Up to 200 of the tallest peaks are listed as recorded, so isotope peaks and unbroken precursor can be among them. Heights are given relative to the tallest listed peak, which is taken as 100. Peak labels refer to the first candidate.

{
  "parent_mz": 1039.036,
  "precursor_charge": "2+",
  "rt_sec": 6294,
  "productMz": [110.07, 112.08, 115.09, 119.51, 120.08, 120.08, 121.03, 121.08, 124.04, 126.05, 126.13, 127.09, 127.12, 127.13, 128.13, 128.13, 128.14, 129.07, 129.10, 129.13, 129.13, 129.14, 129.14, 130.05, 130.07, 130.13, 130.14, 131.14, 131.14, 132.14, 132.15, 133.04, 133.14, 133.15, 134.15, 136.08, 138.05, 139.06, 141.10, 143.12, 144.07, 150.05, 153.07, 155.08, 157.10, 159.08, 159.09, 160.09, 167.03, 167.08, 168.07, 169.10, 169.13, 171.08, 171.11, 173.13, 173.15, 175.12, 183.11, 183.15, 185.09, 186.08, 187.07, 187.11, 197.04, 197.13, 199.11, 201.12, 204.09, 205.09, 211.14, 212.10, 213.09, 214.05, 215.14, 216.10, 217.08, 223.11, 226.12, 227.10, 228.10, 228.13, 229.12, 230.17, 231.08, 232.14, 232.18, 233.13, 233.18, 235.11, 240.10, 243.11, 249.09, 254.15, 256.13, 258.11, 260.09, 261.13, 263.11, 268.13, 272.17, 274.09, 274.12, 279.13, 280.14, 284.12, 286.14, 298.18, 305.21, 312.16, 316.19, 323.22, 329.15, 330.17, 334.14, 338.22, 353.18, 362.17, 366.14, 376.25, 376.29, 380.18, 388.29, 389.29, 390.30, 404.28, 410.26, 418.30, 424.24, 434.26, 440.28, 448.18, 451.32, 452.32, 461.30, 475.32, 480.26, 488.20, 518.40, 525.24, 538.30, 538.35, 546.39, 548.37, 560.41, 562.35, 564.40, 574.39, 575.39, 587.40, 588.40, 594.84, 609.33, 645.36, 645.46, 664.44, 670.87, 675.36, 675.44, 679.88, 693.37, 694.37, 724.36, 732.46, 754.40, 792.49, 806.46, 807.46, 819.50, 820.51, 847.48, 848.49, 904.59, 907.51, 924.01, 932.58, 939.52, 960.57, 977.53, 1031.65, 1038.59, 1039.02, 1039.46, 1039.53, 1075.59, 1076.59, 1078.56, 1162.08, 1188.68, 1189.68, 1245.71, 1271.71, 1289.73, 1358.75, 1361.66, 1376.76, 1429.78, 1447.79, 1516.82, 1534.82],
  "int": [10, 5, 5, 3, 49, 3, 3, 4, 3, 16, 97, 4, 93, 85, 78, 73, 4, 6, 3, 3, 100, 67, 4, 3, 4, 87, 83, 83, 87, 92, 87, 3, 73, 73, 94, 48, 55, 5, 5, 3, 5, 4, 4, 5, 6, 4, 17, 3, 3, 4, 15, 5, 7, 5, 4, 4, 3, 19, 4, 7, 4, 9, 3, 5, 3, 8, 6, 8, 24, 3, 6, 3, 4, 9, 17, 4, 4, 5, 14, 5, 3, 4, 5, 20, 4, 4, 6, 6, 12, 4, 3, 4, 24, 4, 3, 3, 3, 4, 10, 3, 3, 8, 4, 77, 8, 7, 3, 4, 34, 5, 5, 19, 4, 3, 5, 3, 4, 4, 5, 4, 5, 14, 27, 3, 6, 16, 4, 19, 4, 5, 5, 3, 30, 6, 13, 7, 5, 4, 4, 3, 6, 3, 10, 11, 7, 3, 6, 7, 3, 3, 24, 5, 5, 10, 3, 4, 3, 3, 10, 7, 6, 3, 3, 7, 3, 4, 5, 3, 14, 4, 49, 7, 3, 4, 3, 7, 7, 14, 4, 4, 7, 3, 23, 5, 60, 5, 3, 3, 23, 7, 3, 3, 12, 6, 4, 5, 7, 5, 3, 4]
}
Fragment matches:
m/z 279.13: y2
m/z 380.18: y3
m/z 418.30: b1
m/z 475.32: b2
m/z 588.40: b3
m/z 675.44: b4
m/z 847.48: b6
m/z 960.57: b7
m/z 1075.59: b8
m/z 1188.68: b9
m/z 1289.73: b10
m/z 1376.76: b11
m/z 1447.79: b12
m/z 1534.82: b13
m/z 215.14: y2-CH4SO
m/z 261.13: y2-H2O
m/z 316.19: y3-CH4SO
m/z 362.17: y3-H2O
m/z 525.24: y4-H2O
m/z 1271.71: b10-H2O
m/z 1358.75: b11-H2O
m/z 1429.78: b12-H2O
m/z 1516.82: b13-H2O
m/z 390.30: a1
m/z 560.41: a3
m/z 260.09: int(SGD)
m/z 286.14: int(GDI)
m/z 312.16: int(DLT-H2O)
m/z 330.17: int(DLT)
m/z 136.08: Y immonium
m/z 305.21: intact tag
m/z 126.13: reporter ion
m/z 127.12: reporter ion
m/z 127.13: reporter ion
m/z 128.13: reporter ion
m/z 128.13: reporter ion
m/z 128.14: reporter ion
m/z 129.13: reporter ion
m/z 129.13: reporter ion
m/z 129.14: reporter ion
m/z 129.14: reporter ion
m/z 130.13: reporter ion
m/z 130.14: reporter ion
m/z 131.14: reporter ion
m/z 131.14: reporter ion
m/z 132.14: reporter ion
m/z 132.15: reporter ion
m/z 133.14: reporter ion
m/z 133.15: reporter ion
m/z 134.15: reporter ion
m/z 280.14: y2 13C
m/z 848.49: b6 13C
m/z 1076.59: b8 13C
m/z 1189.68: b9 13C
Best match: [TMTpro]-LGISGDIDLTSASYTM[Oxidation]I
Probability: 0.99
Alternative assignments: none in contention
Modified residues: a TMTpro tag on the N-terminus and oxidation on M16
Molecular formula: C84[13C]7H150N18[15N]2O32S
Matched intensity: 65%
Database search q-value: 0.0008
Protein match: Galectin-3 (LGALS3, P17931)
Residues: 234-250
Precursor neutral mass: 2076.057 Da

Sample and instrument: Sample from Homo sapiens. The proteins were cleaved with trypsin. Acquisition: HCD on Orbitrap Exploris 480.